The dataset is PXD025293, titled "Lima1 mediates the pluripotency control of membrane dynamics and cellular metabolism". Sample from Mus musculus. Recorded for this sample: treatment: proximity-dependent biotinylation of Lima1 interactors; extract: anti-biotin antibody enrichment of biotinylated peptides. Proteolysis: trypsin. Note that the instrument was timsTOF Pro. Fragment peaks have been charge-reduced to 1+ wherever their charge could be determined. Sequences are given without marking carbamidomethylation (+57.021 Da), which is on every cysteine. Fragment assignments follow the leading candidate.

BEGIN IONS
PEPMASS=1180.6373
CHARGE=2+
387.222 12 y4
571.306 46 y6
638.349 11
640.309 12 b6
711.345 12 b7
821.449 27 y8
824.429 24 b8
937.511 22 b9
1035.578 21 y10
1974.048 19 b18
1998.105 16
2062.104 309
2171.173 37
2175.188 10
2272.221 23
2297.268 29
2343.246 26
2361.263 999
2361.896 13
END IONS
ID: WLPAGDALLQM(ox)ITIHLPSPVTA
Posterior probability: 90%
Chemical formula: C109H174N26O30S | Calculated mass: 2359.2610 Da | Share of listed intensity explained: 12% | Protein match: Elongation factor 2 (Eef2, P58252) | Species: Mus musculus | Neutral mass: 2359.260 Da | Order not shown by the fragments: W1-D6, Q10-I12, T13-I14, H15-L16, P17-S18, P19-A22